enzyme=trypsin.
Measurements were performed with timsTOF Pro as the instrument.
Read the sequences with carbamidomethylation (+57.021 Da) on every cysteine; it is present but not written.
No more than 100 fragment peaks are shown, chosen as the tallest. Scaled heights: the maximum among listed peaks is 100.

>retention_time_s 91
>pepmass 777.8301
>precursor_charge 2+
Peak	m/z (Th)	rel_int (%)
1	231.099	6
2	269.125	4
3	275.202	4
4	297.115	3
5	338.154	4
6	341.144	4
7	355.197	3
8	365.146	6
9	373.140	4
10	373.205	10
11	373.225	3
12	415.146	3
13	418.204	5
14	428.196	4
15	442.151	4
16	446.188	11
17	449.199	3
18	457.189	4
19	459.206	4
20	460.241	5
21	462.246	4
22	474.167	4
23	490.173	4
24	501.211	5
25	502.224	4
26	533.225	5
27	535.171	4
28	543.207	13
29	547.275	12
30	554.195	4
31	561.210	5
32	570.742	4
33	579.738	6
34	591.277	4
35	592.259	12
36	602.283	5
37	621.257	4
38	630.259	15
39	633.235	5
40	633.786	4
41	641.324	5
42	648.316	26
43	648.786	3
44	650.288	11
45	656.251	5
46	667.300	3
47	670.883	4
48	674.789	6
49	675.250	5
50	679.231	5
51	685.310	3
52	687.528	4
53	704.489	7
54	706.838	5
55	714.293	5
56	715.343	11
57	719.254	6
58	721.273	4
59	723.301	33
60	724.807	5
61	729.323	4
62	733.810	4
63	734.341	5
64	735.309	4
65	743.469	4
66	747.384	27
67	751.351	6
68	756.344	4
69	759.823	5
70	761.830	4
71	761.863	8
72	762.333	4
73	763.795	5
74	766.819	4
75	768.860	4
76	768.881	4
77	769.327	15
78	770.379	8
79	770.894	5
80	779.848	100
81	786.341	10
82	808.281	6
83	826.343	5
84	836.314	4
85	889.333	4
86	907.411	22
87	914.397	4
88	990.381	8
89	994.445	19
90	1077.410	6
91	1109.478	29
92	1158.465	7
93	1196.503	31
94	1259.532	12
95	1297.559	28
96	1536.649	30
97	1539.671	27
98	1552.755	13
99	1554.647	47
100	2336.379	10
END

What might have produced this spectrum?
AGETSDSCVTSSPEK (confidence 99%)

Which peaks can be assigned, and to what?
1554.65 = p, 1196.50 = y11, 1109.48 = y10, 1297.56 = y12, 747.38 = y7, 648.32 = y6, 907.41 = y8, 994.45 = y9, 769.33 = p-NH3 2+, 543.21 = b6-H2O, 547.28 = y5, 446.19 = b5, 373.21 = y3, 990.38 = b10-H2O, 808.28 = b8, 1077.41 = b11-H2O, 460.24 = y4, 561.21 = b6, 733.81 = y14-NH3 2+, 889.33 = b9-H2O, 341.14 = b4-H2O, 355.20 = y3-H2O

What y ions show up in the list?
y3, y4, y5, y6, y7, y8, y9, y10, y11 and y12.

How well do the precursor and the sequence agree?
The error is -3.8 ppm relative to the theoretical m/z of 777.8330.

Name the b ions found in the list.
b5, b6 and b8.

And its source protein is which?
LOW QUALITY PROTEIN: major histocompatibility complex class I-related gene protein-like (LOC122138852, A0A9R0A8K4, Cyprinus carpio), residues 273 to 287; the same sequence is also encoded elsewhere (other genes: 2).